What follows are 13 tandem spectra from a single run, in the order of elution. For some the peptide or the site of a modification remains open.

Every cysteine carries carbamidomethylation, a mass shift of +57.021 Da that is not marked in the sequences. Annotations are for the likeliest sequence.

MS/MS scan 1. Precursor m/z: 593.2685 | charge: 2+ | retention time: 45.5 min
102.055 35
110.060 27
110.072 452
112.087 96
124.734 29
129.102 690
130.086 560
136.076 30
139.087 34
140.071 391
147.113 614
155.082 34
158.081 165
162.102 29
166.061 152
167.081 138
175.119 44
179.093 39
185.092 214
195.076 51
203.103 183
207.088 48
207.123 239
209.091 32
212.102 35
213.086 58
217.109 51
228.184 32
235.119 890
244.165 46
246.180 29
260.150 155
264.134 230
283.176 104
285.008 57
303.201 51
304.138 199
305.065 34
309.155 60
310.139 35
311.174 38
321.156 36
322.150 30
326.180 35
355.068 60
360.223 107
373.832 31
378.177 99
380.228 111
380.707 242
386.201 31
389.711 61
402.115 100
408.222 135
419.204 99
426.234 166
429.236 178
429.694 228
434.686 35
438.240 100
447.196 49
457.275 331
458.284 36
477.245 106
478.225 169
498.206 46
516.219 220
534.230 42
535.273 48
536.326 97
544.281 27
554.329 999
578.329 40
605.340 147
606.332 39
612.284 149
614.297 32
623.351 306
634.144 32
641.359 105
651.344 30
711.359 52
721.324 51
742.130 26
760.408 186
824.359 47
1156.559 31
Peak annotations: 147.113 is y1 | 246.180 is y2 | 303.201 is y3 | 360.223 is y4 | 457.275 is y5 | 554.329 is y6 | 721.324 is y7 | 429.694 is y8 2+ | 478.225 is y9 2+ | 129.102 is y1-H2O | 130.086 is y1-NH3 | 623.351 is y7-H3PO4 | 760.408 is y8-H3PO4 | 380.707 is y8-H3PO4 2+ | 429.236 is y9-H3PO4 2+ | 213.086 is b2-H2O | 310.139 is b3-H2O | 447.196 is b4-H2O | 534.230 is b5-H3PO4 | 102.055 is a1 | 203.103 is a2 | 544.281 is prec-H3PO4 2+ | 155.082 is internal-PG | 207.123 is internal-PH-CO | 212.102 is internal-PGG | 235.119 is internal-PH | 305.065 is internal-HS(ph) | 309.155 is internal-PPGG | 402.115 is internal-PHS(ph) | 408.222 is internal-PPGGV | 110.072 is imm. H
Hits:
1. ETPHS(ph)PPGGVK, 99%
Intensity explained: 61%
Protein match: CapZ-interacting protein (RCSD1, Q6JBY9)

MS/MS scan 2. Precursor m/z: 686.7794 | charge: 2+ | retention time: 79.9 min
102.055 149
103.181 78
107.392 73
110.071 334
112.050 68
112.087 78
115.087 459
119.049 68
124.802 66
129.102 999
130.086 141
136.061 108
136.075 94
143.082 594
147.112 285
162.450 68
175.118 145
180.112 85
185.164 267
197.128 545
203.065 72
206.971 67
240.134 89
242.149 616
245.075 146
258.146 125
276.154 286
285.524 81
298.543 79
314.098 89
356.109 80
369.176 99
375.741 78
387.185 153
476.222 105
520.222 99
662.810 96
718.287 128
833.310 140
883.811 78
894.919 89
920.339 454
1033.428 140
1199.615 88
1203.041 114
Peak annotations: 147.112 is y1 | 276.154 is y2 | 520.222 is y4 | 143.082 is b2 | 242.149 is b3 | 129.102 is y1-H2O | 130.086 is y1-NH3 | 258.146 is y2-H2O | 387.185 is y3-H2O | 718.287 is y6-H3PO4 | 833.310 is y7-H3PO4 | 920.339 is y8-H3PO4 | 1033.428 is y9-H3PO4 | 115.087 is a2 | 203.065 is internal-SD | 245.075 is internal-ED | 102.055 is imm. E
Hits:
1. AAVLSDS(ph)EDEEK, 95%
Intensity explained: 60%
Protein match: Protein IWS1 homolog (IWS1, Q96ST2)

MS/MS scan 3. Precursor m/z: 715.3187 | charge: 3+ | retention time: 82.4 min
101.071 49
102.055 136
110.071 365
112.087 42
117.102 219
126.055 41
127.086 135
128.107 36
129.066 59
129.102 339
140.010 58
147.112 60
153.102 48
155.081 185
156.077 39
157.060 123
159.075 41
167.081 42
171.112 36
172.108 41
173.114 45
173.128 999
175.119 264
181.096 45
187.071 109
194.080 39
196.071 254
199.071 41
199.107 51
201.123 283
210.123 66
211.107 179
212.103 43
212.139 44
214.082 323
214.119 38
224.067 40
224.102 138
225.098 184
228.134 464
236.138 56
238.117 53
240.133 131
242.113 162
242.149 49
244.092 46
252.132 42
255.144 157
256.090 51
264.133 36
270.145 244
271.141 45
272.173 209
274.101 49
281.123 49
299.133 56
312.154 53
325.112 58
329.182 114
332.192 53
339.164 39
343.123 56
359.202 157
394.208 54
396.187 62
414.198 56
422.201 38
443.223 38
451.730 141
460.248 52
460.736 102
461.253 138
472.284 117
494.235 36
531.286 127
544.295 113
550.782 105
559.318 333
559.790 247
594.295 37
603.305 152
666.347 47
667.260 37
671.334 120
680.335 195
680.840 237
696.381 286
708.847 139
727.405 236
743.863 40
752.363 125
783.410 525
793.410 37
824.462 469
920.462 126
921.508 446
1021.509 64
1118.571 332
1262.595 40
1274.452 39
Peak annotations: 175.119 is y1 | 272.173 is y2 | 359.202 is y3 | 472.284 is y4 | 559.318 is y5 | 696.381 is y6 | 783.410 is y7 | 920.462 is y8 | 460.736 is y8 2+ | 1021.509 is y9 | 1118.571 is y10 | 559.790 is y10 2+ | 603.305 is y11 2+ | 680.335 is y13 2+ | 708.847 is y14 2+ | 752.363 is y15 2+ | 201.123 is b2 | 255.144 is y2-NH3 | 228.134 is y4-NH3 2+ | 451.730 is y8-H2O 2+ | 550.782 is y10-H2O 2+ | 594.295 is y11-H2O 2+ | 671.334 is y13-H2O 2+ | 743.863 is y15-NH3 2+ | 270.145 is b3-H3PO4 | 414.198 is b5-H3PO4 | 173.128 is a2 | 127.086 is internal-GP-CO | 155.081 is internal-GP | 159.075 is internal-GE-CO | 171.112 is internal-PT-CO | 181.096 is internal-PT-H2O | 187.071 is internal-GE | 199.107 is internal-PT | 212.103 is internal-GPG | 224.102 is internal-SGP-H2O | 225.098 is internal-HS | 242.113 is internal-SGP | 256.090 is internal-SGE-H2O | 274.101 is internal-SGE | 299.133 is internal-SGPG | 339.164 is internal-PGSP | 102.055 is imm. E | 110.071 is imm. H | 112.087 is imm. R-NH3 | 680.840 is y13 2+ isotope
Hits:
1. SLS(ph)SGESGPGSPTHSHSLSPR, 65%
2. SLSS(ph)GESGPGSPTHSHSLSPR, 30%
Protein match: Microtubule-associated serine/threonine-protein kinase 2 (MAST2, Q6P0Q8)

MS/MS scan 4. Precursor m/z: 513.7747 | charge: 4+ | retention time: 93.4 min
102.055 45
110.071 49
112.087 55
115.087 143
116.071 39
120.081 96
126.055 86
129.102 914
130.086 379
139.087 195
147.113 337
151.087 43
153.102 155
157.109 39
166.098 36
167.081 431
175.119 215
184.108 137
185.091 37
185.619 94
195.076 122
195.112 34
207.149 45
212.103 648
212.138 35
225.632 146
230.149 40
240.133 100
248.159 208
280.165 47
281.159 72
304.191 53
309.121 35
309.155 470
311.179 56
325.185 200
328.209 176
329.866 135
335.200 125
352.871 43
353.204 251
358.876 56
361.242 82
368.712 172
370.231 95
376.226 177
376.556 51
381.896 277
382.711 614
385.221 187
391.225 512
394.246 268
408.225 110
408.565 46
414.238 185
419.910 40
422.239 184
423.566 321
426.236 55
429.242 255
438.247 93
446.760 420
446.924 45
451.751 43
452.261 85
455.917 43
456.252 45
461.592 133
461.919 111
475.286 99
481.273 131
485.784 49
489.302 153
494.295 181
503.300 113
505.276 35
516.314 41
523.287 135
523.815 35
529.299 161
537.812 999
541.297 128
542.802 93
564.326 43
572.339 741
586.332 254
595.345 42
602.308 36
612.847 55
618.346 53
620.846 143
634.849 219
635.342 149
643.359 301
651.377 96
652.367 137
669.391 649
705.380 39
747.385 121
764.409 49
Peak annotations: 147.113 is y1 | 248.159 is y2 | 361.242 is y3 | 475.286 is y4 | 572.339 is y5 | 669.391 is y6 | 335.200 is y6 2+ | 370.231 is b3 | 185.619 is b3 2+ | 564.326 is b5 | 764.409 is b7 | 382.711 is b7 2+ | 446.760 is b8 2+ | 503.300 is b9 2+ | 602.308 is b16 3+ | 129.102 is y1-H2O | 130.086 is y1-NH3 | 230.149 is y2-H2O | 116.071 is y2-NH3 2+ | 651.377 is y6-H2O | 652.367 is y6-NH3 | 353.204 is b3-NH3 | 225.632 is b4-NH3 2+ | 618.346 is b6-NH3 | 747.385 is b7-NH3 | 438.247 is b8-NH3 2+ | 494.295 is b9-H2O 2+ | 537.812 is b10-H3PO4 2+ | 586.332 is b11-H3PO4 2+ | 643.359 is b12-H3PO4 2+ | 184.108 is internal-PN-CO | 195.112 is internal-PP | 212.103 is internal-PN | 309.155 is internal-PNP | 311.179 is internal-GRP | 325.185 is internal-PNL | 422.239 is internal-PPNL | 426.236 is internal-PAEK | 523.287 is internal-PPAEK | 102.055 is imm. E | 112.087 is imm. R-NH3
Hits:
1. RGRPPAEKLS(ph)PNPPNLTK, 99%
Intensity explained: 58%
Protein match: SWI/SNF-related matrix-associated actin-dependent regulator of chromatin subfamily A member 4 (SMARCA4, P51532)

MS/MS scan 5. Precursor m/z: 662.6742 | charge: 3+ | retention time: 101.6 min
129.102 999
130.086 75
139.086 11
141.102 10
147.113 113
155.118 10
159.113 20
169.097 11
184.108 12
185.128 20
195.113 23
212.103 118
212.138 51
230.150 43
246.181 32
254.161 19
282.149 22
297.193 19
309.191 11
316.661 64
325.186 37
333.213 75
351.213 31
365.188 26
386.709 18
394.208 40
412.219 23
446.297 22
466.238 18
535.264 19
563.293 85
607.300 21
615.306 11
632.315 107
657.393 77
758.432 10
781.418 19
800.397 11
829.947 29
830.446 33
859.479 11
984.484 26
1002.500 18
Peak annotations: 147.113 is y1 | 246.181 is y2 | 333.213 is y3 | 446.297 is y4 | 657.393 is y6 | 859.479 is y8 | 230.150 is b2 | 129.102 is y1-H2O | 130.086 is y1-NH3 | 781.418 is y15-H3PO4 2+ | 829.947 is y16-H3PO4 2+ | 212.138 is b2-H2O | 309.191 is b3-H2O | 325.186 is internal-PNI | 351.213 is internal-PPR | 412.219 is internal-PNIS | 466.238 is internal-PRPD | 563.293 is internal-PPRPD | 830.446 is y16-H3PO4 2+ isotope
Hits:
1. TKPPRPDS(ph)PATTPNISVK, 95%
Intensity explained: 73%
Protein match: ETS-related transcription factor Elf-1 (ELF1, P32519)

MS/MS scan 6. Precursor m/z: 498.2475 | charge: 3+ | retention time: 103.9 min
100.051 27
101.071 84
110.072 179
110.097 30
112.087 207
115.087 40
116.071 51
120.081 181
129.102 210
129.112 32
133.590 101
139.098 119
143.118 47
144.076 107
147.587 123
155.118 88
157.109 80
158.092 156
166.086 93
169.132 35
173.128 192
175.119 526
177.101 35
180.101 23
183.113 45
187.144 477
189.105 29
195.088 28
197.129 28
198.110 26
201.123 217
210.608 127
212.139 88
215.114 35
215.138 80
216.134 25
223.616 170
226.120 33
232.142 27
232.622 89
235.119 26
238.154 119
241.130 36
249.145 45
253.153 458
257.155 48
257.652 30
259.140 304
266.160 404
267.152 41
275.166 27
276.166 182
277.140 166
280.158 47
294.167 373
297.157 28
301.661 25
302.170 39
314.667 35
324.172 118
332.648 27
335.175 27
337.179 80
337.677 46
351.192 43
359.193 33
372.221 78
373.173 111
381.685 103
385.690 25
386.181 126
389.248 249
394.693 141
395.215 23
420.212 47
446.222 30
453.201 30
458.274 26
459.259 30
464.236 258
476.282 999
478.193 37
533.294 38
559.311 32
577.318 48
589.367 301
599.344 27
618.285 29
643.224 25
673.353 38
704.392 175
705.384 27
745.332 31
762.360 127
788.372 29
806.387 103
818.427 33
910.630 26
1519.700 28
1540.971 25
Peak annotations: 175.119 is y1 | 276.166 is y2 | 389.248 is y3 | 476.282 is y4 | 589.367 is y5 | 704.392 is y6 | 818.427 is y7 | 294.167 is b2 | 147.587 is b2 2+ | 395.215 is b3 | 198.110 is b3 2+ | 157.109 is y1-H2O | 158.092 is y1-NH3 | 259.140 is y2-NH3 | 372.221 is y3-NH3 | 458.274 is y4-H2O | 459.259 is y4-NH3 | 277.140 is b2-NH3 | 189.105 is b3-H2O 2+ | 464.236 is b4-H3PO4 | 232.622 is b4-H3PO4 2+ | 577.318 is b5-H3PO4 | 806.387 is b7-H3PO4 | 129.112 is a1 | 173.128 is internal-LS-CO | 183.113 is internal-LS-H2O | 187.144 is internal-LT-CO | 197.129 is internal-LT-H2O | 201.123 is internal-LS | 215.138 is internal-LT | 302.170 is internal-SLT | 110.072 is imm. H | 112.087 is imm. R-NH3
Hits:
1. RHTS(ph)LNDLSLTR, 90%
2. RHT(ph)SLNDLSLTR, 5%
Intensity explained: 56%
Protein match: Janus kinase and microtubule-interacting protein 1 (JAKMIP1, Q96N16)

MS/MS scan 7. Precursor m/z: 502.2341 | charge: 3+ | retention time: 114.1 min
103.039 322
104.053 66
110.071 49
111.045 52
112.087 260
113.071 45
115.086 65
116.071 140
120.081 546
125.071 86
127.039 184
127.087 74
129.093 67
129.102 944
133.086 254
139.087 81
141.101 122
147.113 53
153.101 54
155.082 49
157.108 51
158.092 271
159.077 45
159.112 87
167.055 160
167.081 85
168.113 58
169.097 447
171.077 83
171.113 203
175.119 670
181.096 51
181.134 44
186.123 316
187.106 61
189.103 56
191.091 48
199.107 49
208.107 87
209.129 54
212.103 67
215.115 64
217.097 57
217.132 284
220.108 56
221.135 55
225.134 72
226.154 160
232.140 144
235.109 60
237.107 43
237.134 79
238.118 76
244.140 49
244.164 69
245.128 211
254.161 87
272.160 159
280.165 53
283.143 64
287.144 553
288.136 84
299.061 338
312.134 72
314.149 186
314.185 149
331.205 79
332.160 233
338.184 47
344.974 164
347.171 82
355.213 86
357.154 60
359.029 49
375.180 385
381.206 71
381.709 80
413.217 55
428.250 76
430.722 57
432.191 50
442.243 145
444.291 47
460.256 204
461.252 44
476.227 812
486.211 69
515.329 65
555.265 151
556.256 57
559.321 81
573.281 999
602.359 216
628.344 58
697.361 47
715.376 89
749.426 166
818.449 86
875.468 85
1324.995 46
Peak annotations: 175.119 is y1 | 226.154 is b2 | 460.256 is b4 | 559.321 is b5 | 280.165 is b5 2+ | 157.108 is y1-H2O | 158.092 is y1-NH3 | 244.140 is y2-H3PO4 | 375.180 is y3-H3PO4 | 476.227 is y4-H3PO4 | 573.281 is y5-H3PO4 | 287.144 is y5-H3PO4 2+ | 209.129 is b2-NH3 | 355.213 is b3-H2O | 442.243 is b4-H2O | 628.344 is b6-H2O | 715.376 is b7-H2O | 314.149 is internal-PFS-H2O | 332.160 is internal-PFS | 104.053 is imm. M | 112.087 is imm. R-NH3 | 120.081 is imm. F
Hits:
1. KPFSVSSTPTMS(ph)R, 95%
2. KPFSVSSTPT(ph)MSR, 5%
Intensity explained: 41%
Protein match: TATA element modulatory factor (TMF1, P82094)

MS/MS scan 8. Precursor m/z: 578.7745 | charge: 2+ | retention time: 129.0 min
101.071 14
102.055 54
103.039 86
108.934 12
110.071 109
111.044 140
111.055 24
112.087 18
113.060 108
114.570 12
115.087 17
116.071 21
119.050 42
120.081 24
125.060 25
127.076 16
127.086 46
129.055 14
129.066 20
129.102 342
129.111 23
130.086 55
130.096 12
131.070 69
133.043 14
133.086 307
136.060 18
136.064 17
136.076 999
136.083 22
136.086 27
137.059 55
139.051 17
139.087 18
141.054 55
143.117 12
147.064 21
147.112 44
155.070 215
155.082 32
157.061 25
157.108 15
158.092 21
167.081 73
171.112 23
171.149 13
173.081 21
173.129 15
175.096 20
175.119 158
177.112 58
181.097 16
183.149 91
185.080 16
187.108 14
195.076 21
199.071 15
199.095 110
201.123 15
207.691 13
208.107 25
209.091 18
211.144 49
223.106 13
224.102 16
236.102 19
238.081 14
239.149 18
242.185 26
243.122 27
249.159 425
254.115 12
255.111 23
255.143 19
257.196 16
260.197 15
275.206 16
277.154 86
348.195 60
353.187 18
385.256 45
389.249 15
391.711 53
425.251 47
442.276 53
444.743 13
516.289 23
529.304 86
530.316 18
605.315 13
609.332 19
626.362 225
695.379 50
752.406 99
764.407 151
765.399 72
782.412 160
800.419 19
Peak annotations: 175.119 is y1 | 385.256 is y3 | 442.276 is y4 | 529.304 is y5 | 626.362 is y6 | 277.154 is b2 | 157.108 is y1-H2O | 158.092 is y1-NH3 | 425.251 is y4-NH3 | 609.332 is y6-NH3 | 695.379 is y7-H3PO4 | 348.195 is y7-H3PO4 2+ | 782.412 is y8-H3PO4 | 391.711 is y8-H3PO4 2+ | 249.159 is a2 | 127.086 is internal-GP-CO | 155.082 is internal-GP | 173.129 is internal-LS-CO | 183.149 is internal-PL-CO | 201.123 is internal-LS | 211.144 is internal-PL | 112.087 is imm. R-NH3 | 136.076 is imm. Y
Hits:
1. YLSS(ph)PSGPLR, 98%
Intensity explained: 46%
Protein match: Microtubule organization protein AKNA (AKNA, Q7Z591)

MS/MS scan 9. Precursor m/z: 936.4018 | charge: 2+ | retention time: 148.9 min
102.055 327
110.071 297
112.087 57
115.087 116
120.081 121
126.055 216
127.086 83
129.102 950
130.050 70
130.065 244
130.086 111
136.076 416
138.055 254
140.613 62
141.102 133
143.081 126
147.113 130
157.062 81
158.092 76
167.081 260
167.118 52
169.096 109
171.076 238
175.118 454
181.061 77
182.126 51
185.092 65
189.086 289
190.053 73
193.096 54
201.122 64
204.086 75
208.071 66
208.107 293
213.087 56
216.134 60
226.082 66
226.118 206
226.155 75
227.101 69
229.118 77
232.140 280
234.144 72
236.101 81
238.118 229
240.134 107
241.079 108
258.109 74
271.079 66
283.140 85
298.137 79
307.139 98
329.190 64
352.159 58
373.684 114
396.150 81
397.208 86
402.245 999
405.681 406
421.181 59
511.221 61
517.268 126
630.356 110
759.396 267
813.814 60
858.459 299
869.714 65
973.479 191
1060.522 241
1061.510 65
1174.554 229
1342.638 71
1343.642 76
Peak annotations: 175.118 is y1 | 232.140 is y2 | 402.245 is y4 | 517.268 is y5 | 630.356 is y6 | 759.396 is y7 | 858.459 is y8 | 973.479 is y9 | 1060.522 is y10 | 1174.554 is y11 | 1342.638 is y13 | 189.086 is b2 | 158.092 is y1-NH3 | 171.076 is b2-H2O | 258.109 is b3-H2O | 283.140 is internal-PAN | 102.055 is imm. E | 112.087 is imm. R-NH3 | 1343.642 is y13 isotope
Hits:
1. TSSSS(ph)PANSDVEIDGIGR, 70%
2. TSSS(ph)SPANSDVEIDGIGR, 15%
3. TSS(ph)SSPANSDVEIDGIGR, 10%
Protein match: Zinc finger C3H1 domain-containing protein (ZFC3H1, O60293)

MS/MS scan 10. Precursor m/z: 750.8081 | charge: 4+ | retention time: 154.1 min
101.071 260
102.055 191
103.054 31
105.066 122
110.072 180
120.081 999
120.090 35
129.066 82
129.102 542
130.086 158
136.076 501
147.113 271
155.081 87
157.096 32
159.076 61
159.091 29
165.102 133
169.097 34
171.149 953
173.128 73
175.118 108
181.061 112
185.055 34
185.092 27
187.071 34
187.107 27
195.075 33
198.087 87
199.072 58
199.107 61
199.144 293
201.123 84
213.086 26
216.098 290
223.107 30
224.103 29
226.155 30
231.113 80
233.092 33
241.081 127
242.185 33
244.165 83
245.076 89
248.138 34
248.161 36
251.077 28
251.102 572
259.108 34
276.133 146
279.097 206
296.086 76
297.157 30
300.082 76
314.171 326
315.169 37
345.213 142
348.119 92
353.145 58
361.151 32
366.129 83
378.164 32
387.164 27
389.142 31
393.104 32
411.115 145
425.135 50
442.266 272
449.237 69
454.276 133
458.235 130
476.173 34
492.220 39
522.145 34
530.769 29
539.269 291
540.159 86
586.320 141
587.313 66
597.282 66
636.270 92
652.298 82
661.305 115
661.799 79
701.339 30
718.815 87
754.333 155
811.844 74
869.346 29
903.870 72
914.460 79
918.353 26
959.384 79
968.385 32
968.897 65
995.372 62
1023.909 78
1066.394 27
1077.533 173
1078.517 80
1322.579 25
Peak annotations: 147.113 is y1 | 248.161 is y2 | 345.213 is y3 | 442.266 is y4 | 586.320 is y6 | 701.339 is y7 | 1077.533 is y10 | 539.269 is y10 2+ | 661.305 is y12 2+ | 718.815 is y13 2+ | 754.333 is y14 2+ | 811.844 is y15 2+ | 199.144 is b2 | 314.171 is b3 | 129.102 is y1-H2O | 130.086 is y1-NH3 | 652.298 is y12-H2O 2+ | 903.870 is y17-H3PO4 2+ | 171.149 is a2 | 155.081 is internal-GP | 159.076 is internal-DA-CO | 187.071 is internal-DA | 198.087 is internal-SQ-H2O | 199.107 is internal-PT | 216.098 is internal-SQ | 223.107 is internal-YS-CO | 233.092 is internal-YS-H2O | 245.076 is internal-DE | 248.138 is internal-QF-CO | 251.102 is internal-YS | 276.133 is internal-QF | 279.097 is internal-DY | 348.119 is internal-DYS-H2O | 366.129 is internal-DYS | 378.164 is internal-VDY | 492.220 is internal-DYGR | 101.071 is imm. Q | 102.055 is imm. E | 120.081 is imm. F | 136.076 is imm. Y
Hits:
1. VVDYSQFQES(ph)DDADEDYGRDSGPPTK, 90%
2. VVDYS(ph)QFQESDDADEDYGRDSGPPTK, 5%
Intensity explained: 69%
Protein match: Nuclear ubiquitous casein and cyclin-dependent kinase substrate 1 (NUCKS1, Q9H1E3)

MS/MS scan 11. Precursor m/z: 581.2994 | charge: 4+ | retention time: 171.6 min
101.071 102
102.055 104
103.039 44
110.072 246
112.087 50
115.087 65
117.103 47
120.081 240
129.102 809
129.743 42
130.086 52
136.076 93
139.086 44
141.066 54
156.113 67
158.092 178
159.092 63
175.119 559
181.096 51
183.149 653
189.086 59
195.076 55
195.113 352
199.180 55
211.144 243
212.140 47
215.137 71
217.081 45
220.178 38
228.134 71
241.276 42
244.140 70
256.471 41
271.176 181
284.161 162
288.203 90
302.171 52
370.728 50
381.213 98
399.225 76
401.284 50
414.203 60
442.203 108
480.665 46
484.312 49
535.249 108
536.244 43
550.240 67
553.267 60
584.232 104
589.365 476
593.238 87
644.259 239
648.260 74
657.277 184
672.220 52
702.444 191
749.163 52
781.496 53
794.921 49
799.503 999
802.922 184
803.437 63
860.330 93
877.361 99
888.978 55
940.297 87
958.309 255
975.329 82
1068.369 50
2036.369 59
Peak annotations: 175.119 is y1 | 288.203 is y2 | 401.284 is y3 | 589.365 is y5 | 702.444 is y6 | 799.503 is y7 | 244.140 is b2 | 958.309 is b8 | 593.238 is b10 2+ | 657.277 is b11 2+ | 158.092 is y1-NH3 | 271.176 is y2-NH3 | 781.496 is y7-H2O | 442.203 is b4-H3PO4 | 644.259 is b6-H3PO4 | 860.330 is b8-H3PO4 | 940.297 is b8-H2O | 584.232 is b10-H2O 2+ | 648.260 is b11-H2O 2+ | 183.149 is internal-PL-CO | 189.086 is internal-ST | 211.144 is internal-PL | 215.137 is internal-TI | 217.081 is internal-ES | 228.134 is internal-VQ | 284.161 is internal-IST-H2O | 302.171 is internal-IST | 399.225 is internal-PIST | 101.071 is imm. Q | 102.055 is imm. E | 112.087 is imm. R-NH3
Hits:
1. SRS(ph)ESDSEKVQPLPISTIIR, 55%
2. SRSES(ph)DSEKVQPLPISTIIR, 30%
3. S(ph)RSESDSEKVQPLPISTIIR, 10%
Protein match: E3 ubiquitin-protein ligase MSL2 (MSL2, Q9HCI7)

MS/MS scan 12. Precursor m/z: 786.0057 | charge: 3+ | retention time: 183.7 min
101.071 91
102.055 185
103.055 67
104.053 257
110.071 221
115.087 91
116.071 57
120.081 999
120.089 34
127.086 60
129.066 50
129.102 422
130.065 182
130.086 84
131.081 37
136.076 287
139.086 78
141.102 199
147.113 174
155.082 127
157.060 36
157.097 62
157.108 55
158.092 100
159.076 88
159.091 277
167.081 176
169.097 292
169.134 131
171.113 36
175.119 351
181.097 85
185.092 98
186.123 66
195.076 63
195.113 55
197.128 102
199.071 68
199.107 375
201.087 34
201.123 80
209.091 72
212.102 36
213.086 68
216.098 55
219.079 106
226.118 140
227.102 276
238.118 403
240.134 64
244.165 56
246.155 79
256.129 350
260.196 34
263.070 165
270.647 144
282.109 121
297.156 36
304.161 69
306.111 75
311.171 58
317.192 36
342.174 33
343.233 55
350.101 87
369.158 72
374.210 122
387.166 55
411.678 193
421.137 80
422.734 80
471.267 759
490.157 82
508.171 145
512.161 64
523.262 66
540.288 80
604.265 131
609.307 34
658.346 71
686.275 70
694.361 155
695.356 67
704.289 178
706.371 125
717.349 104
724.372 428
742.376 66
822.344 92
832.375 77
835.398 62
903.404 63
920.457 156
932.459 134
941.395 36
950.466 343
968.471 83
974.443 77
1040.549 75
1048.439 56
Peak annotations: 175.119 is y1 | 246.155 is y2 | 317.192 is y3 | 374.210 is y4 | 471.267 is y5 | 822.344 is y8 | 411.678 is y8 2+ | 1048.439 is y10 | 159.076 is b2 | 306.111 is b3 | 421.137 is b4 | 508.171 is b5 | 704.289 is b7 | 157.108 is y1-H2O | 158.092 is y1-NH3 | 540.288 is y6-H3PO4 | 270.647 is y6-H3PO4 2+ | 724.372 is y8-H3PO4 | 950.466 is y10-H3PO4 | 490.157 is b5-H2O | 686.275 is b7-H2O | 941.395 is b10-H2O | 131.081 is a2 | 226.118 is internal-PGA | 238.118 is internal-PAS-H2O | 256.129 is internal-PAS | 297.156 is internal-PGAA | 350.101 is internal-M(ox)DS | 387.166 is internal-PASM | 102.055 is imm. E | 104.053 is imm. M | 120.081 is imm. F
Hits:
1. SAM(ox)DSPVPASMFAPEPSS(ph)PGAAR, 98%
Intensity explained: 46%
Protein match: GTP-binding protein 1 (GTPBP1, O00178)

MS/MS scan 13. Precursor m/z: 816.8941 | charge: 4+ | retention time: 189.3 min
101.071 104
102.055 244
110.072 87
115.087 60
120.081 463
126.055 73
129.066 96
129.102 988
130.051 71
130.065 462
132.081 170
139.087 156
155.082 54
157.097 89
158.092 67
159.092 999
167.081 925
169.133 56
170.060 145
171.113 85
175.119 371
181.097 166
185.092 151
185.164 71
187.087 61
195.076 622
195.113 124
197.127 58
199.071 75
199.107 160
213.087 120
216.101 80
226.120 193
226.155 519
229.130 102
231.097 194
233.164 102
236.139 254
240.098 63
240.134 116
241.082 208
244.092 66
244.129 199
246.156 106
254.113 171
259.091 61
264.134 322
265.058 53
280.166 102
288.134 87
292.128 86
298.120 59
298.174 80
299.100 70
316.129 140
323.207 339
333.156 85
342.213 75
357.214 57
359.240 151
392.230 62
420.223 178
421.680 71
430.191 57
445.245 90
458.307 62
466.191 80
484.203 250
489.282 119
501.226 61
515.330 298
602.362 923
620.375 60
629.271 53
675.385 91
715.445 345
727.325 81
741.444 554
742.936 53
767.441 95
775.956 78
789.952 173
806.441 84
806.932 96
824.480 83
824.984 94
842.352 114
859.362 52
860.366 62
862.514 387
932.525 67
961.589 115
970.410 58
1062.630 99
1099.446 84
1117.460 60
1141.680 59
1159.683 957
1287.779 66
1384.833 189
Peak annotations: 175.119 is y1 | 246.156 is y2 | 359.240 is y3 | 458.307 is y4 | 515.330 is y5 | 602.362 is y6 | 715.445 is y7 | 862.514 is y8 | 961.589 is y9 | 1062.630 is y10 | 1159.683 is y11 | 1287.779 is y12 | 1384.833 is y13 | 741.444 is y14 2+ | 259.091 is b2 | 860.366 is b7 | 1117.460 is b9 | 158.092 is y1-NH3 | 229.130 is y2-NH3 | 342.213 is y3-NH3 | 1141.680 is y11-H2O | 775.956 is y15-H3PO4 2+ | 824.480 is y16-H3PO4 2+ | 932.525 is y18-H3PO4 2+ | 241.082 is b2-H2O | 185.092 is b3-H2O 2+ | 484.203 is b4-H2O | 727.325 is b6-H2O | 842.352 is b7-H2O | 421.680 is b7-H2O 2+ | 970.410 is b8-H2O | 1099.446 is b9-H2O | 102.055 is a1 | 231.097 is a2 | 129.102 is internal-GV-CO | 157.097 is internal-GV | 171.113 is internal-PT-CO | 181.097 is internal-PT-H2O | 195.113 is internal-PP | 199.107 is internal-PT | 226.155 is internal-PK | 244.092 is internal-DQ | 244.129 is internal-KD | 265.058 is internal-PS(ph) | 280.166 is internal-PTV-H2O | 288.134 is internal-EW-CO | 298.120 is internal-EW-H2O | 298.174 is internal-PTV | 316.129 is internal-EW | 323.207 is internal-PPK | 357.214 is internal-ISGV | 445.245 is internal-PTVF | 620.375 is internal-PPKPTV | 101.071 is imm. Q | 120.081 is imm. F | 159.092 is imm. W | 824.984 is y16-H3PO4 2+ isotope
Hits:
1. EEKDKDDQEWESPS(ph)PPKPTVFISGVIAR, 95%
Intensity explained: 66%
Protein match: Death-associated protein 1 (DAP, P51397)

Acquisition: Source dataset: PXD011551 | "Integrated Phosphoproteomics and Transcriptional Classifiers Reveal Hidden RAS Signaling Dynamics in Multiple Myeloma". The analysed material came from Homo sapiens. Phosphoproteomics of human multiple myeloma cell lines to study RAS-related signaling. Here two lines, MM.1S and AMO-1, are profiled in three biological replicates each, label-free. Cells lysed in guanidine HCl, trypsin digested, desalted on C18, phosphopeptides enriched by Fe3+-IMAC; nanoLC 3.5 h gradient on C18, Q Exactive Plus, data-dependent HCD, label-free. Sample conditions: health: multiple myeloma; strain: MM.1S; extract: phosphopeptide enrichment (Fe3+-IMAC). Enzyme used for proteolysis: trypsin. Fragmentation was carried out by HCD, with Q Exactive Plus as the instrument.